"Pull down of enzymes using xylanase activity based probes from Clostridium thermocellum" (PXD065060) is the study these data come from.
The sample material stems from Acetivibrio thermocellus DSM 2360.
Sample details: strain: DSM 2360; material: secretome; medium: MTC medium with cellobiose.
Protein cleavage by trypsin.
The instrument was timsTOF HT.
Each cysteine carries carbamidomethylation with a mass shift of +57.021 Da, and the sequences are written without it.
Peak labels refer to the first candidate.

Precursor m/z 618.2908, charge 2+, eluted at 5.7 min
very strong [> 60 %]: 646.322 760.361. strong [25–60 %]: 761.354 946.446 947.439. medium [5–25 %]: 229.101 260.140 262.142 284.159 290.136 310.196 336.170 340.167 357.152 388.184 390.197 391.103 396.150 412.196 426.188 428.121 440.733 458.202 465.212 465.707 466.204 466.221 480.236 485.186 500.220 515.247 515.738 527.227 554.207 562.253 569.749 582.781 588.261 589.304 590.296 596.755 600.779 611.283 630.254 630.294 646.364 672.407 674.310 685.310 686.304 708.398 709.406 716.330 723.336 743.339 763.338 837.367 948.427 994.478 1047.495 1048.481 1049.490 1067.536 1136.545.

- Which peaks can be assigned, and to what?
  * 262.14 = y2 +DK
* 589.30 = y5 +PMV
* 646.32 = y6 +G
* 760.36 = y7 +N
* 946.45 = y8 +W
* 1047.50 = y9 +T
* 290.14 = b3 +TST
* 743.34 = y7-NH3
* 465.21 = y8-NH3 2+
* 515.25 = y9-H2O 2+
* 515.74 = y9-NH3 2+
* 458.20 = b4-H2O
* 630.25 = b6-NH3

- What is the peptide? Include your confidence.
  TSTWNGPMVDK
Confidence: high

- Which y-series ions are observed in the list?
  y2, y5, y6, y7, y8 and y9.